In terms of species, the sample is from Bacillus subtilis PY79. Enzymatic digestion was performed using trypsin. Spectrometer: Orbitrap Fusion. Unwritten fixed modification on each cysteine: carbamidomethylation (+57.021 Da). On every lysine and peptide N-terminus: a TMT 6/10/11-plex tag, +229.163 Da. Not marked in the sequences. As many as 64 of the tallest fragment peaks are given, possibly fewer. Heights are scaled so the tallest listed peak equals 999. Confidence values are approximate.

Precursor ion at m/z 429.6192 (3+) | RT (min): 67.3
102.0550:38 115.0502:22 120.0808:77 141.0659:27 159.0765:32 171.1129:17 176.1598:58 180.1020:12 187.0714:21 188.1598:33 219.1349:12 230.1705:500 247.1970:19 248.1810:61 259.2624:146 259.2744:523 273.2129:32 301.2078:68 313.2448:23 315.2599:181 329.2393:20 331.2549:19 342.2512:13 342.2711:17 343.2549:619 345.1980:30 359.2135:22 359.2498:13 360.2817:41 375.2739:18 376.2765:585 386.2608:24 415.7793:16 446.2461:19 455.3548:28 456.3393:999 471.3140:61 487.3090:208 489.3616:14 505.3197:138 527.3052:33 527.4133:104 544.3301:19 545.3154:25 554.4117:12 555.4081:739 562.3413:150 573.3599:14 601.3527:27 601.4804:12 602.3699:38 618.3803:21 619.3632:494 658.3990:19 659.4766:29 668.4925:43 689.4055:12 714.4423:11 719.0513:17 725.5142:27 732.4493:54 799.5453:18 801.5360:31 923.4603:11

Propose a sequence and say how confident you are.
LIVLGGEK (confidence 99%)

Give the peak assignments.
immonium E at 102.06, int. GG at 115.05, int. GE-CO at 159.08, int. LG at 171.11, int. GE at 187.07, intact tag at 230.17, a1 at 315.26, b1 at 343.25, y1-NH3 at 359.25, y1 at 376.28, b2 at 456.34, y2-H2O at 487.31, y2 at 505.32, a3 at 527.41, y3-H2O at 544.33, y3-NH3 at 545.32, b3 at 555.41, y3 at 562.34, y4-H2O at 601.35, y4 at 619.36, b4 at 668.49, y5-H2O at 714.44, b5 at 725.51, y5 at 732.45

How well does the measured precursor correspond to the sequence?
Calculated m/z: 429.6198; error: -1.4 ppm.

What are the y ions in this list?
y1, y2, y3, y4 and y5.

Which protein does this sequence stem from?
Surfactin synthase subunit 2 (srfAB, Q04747), residues 1759 to 1766.